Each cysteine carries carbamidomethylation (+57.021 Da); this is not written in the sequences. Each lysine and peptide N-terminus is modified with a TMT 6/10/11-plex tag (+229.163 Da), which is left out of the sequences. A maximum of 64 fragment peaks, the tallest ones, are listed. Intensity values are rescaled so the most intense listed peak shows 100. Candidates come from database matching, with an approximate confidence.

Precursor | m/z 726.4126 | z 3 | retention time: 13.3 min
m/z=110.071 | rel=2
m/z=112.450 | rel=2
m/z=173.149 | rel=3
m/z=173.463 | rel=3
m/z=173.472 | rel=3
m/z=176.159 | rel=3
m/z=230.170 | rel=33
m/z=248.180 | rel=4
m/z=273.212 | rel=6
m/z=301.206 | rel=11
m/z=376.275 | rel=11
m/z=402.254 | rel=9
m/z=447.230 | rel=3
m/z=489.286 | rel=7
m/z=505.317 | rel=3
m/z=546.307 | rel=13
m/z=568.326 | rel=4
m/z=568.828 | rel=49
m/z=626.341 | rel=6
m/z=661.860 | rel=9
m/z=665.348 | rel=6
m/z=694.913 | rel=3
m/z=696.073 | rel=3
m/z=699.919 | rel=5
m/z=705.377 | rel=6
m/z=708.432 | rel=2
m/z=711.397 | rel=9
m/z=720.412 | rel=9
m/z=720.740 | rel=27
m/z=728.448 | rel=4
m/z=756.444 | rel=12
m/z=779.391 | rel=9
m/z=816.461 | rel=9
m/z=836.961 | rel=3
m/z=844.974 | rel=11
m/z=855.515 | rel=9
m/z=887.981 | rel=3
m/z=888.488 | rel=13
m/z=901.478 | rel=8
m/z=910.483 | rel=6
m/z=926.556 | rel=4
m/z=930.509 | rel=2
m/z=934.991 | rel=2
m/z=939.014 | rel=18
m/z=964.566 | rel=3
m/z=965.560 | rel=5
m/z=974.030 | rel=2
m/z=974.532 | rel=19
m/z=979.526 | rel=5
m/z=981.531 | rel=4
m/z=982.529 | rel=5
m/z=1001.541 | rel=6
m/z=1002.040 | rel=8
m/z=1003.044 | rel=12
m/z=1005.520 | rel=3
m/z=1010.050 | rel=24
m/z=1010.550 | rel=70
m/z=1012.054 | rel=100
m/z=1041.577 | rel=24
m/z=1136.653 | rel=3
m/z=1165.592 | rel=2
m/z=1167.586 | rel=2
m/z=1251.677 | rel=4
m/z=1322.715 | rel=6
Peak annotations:
  230.170 cleaved tag
  273.212 a1
  301.206 b1
  376.275 y1
  402.254 b2
  489.286 b3
  505.317 y2
  546.307 b4
  568.828 y5(2+)
  626.341 y6(2+)
  661.860 y7(2+)
  665.348 y3
  699.919 b10(2+)
  711.397 y8(2+)
  720.412 parent-H2O(3+)
  720.740 parent-NH3(3+)
  728.448 a6
  756.444 b6
  779.391 y4
  816.461 y10(2+)
  836.961 b12(2+)
  844.974 y11(2+)
  855.515 b7
  888.488 y12(2+)
  901.478 b13(2+)
  926.556 b8
  939.014 y13(2+)
  1041.577 b9
  1136.653 y5
  1251.677 y6
  1322.715 y7
Call: ATSGPIVADKNCEK, confident
PTMs: only the fixed ones; Molecular formula: C85[13C]12H164N21[15N]3O29S; Calculated mass: 2176.2130 Da; Share of listed intensity explained: 52%; Cleavages seen: 12 of 13; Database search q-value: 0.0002; Source protein: proteasome endopeptidase complex (CTHT_0054640, G0SBS7); Protein positions: 49-62; Precursor neutral mass: 2176.216 Da; Order taken from the database: P5-I6

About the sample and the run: Material from Thermochaetoides thermophila was analysed. Sample conditions: strain: CGMCC 3.17990; material: mycelium; medium: CCM medium; time: 3 days growth; temperature: 30, 50 and 55 °C mixed in one TMT set; fraction: 3. Protease for the digest: trypsin. Instrument used: Q Exactive Plus. Fragmentation used: HCD.